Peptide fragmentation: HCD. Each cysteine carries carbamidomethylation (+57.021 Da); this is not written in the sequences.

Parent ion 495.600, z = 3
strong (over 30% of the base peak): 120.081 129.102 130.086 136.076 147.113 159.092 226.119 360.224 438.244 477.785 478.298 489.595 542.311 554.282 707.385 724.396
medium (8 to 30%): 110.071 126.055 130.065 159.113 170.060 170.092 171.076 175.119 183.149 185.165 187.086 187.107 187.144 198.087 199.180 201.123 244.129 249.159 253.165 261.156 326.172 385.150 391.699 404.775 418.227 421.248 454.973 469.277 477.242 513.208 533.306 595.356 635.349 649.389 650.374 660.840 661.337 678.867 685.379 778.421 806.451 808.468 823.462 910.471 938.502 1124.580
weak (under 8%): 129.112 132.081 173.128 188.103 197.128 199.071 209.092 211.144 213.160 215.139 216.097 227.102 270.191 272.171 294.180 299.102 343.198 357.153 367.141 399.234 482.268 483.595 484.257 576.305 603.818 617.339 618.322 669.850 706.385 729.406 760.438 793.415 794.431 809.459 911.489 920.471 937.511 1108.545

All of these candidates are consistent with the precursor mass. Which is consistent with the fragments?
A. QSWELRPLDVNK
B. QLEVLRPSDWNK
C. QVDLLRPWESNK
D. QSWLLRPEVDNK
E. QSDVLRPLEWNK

Option A, QSWELRPLDVNK. Matching the b and y ions to the spectrum gives 11 for A, 4 for B, 4 for C, 7 for D and 6 for E.

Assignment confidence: 99%
Peak assignments:
129.102 → y(1)-H2O
130.086 → y(1)-NH3
147.113 → y(1)
159.092 → W immonium
183.149 → internal-PL-CO
188.103 → a(2)
198.087 → b(2)-H2O
199.071 → b(2)-NH3
211.144 → internal-PL
216.097 → b(2)
244.129 → y(2)-NH3
261.156 → y(2)
270.191 → internal-LR
326.172 → internal-PLD
343.198 → y(6)++
360.224 → y(3)
385.150 → b(3)-NH3
391.699 → b(6)-H2O++
399.234 → internal-ELR
421.248 → y(7)++
469.277 → y(8)-NH3++
477.785 → y(8)++
482.268 → internal-RPLD
489.595 → precursor-H2O+++
513.208 → b(4)-H2O
533.306 → y(9)-H2O++
542.311 → y(9)++
554.282 → b(9)-H2O++
603.818 → b(10)-H2O++
635.349 → y(10)++
660.840 → b(11)-H2O++
661.337 → b(11)-NH3++
669.850 → b(11)++
678.867 → y(11)++
1108.545 → b(9)-NH3